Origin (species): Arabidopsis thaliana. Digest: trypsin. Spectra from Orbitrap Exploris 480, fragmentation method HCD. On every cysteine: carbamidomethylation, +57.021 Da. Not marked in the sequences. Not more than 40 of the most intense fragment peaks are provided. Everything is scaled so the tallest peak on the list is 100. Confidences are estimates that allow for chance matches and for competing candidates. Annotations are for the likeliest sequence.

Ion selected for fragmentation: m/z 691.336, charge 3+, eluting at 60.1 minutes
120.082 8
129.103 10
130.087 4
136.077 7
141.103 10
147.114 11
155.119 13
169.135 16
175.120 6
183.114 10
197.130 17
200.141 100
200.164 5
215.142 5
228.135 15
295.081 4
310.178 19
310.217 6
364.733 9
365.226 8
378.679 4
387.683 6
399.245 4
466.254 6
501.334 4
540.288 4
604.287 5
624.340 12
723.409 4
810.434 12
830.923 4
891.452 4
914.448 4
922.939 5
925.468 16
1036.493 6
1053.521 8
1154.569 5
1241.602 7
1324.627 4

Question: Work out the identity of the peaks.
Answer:
| m/z | ion |
|---|---|
| 129.103 | y1-H2O |
| 130.087 | y1-NH3 |
| 136.077 | imm(Y) |
| 147.114 | y1 |
| 169.135 | internal-PV-CO |
| 197.130 | internal-PV |
| 200.141 | a2 |
| 228.135 | b2 |
| 295.081 | internal-M(+15.99)M(+15.99) |
| 310.178 | y2 |
| 604.287 | internal-PVIM(+15.99)M(+15.99) |
| 624.340 | y5 |
| 723.409 | y6 |
| 810.434 | y7 |
| 922.939 | y16++ |
| 925.468 | y8 |
| 1036.493 | y9-NH3 |
| 1053.521 | y9 |
| 1154.569 | y10 |
| 1241.602 | y11 |

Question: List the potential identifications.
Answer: NIPVIM(+15.99)M(+15.99)STQDSVNTVYK - 0.98

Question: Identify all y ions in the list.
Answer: y1, y2, y5, y6, y7, y8, y9, y10, y11 and y16.

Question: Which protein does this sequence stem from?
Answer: Two-component response regulator-like APRR5 (APRR5, Q6LA42), residues 125 to 142 (not unique: other genes encoding it, 2).

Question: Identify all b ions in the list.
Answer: b2.

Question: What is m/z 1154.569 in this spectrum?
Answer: You are looking at y10 at m/z 1154.569, which corresponds to the last 10 residues (TQDSVNTVYK), charge 1+.